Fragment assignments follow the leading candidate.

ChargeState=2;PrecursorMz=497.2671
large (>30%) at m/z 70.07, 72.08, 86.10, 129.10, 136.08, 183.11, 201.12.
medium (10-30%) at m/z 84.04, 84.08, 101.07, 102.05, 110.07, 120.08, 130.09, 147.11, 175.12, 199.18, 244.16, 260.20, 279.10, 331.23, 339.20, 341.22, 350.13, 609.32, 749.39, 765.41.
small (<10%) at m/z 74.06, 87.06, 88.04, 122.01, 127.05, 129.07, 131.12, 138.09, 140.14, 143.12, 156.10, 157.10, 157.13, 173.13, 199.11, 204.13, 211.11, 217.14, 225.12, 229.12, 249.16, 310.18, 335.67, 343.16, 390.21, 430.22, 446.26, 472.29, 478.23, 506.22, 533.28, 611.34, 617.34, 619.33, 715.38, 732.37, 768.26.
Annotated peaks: 147.11 [y1+ +K], 260.20 [y2+ +L], 331.23 [y3+ +A], 446.26 [y4+ +D], 609.32 [y5+ +Y], 765.41 [y7+ +GV], 229.12 [b2+ +EV], 129.10 [y1-H2O+], 130.09 [y1-NH3+], 211.11 [b2-H2O+], 102.05 [a1+], 201.12 [a2+], 157.10 [internal-VG], 279.10 [internal-YD], 350.13 [internal-YDA], 72.08 [imm(V)], 84.04 [imm(E-H2O)], 84.08 [imm(K-NH3)], 86.10 [imm(L/I)], 88.04 [imm(D)], 136.08 [imm(Y)]
Peptide: EVGVYDALK, very high
Modified residues: none
Elemental formula: C45H72N10O15
Calculated mass: 992.5179 Da
Precursor error: +1.8 ppm
Share of listed intensity explained: 60%
Bonds covered: 6 of 8
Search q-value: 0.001
Protein: Malate dehydrogenase 1 (MDH1, A0A8I3P822)
Position in protein: 206-214
Taxon: Canis lupus
Precursor neutral mass: 992.520 Da
Residues whose order the peaks leave open: E1-V2, G3-V4

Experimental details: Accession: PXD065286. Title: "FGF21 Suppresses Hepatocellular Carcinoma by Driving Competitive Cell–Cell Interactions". Sample source (organism): Canis lupus familiaris. The sample: strain: MDCK; material: cells; genotype: FLAG-tagged ASK1 stable expression with tetracycline-inducible Scrib shRNA; extract: biotin switch, anti-FLAG immunoprecipitation of ASK1, trypsin digest. The digest was prepared with trypsin. Spectra from Q Exactive.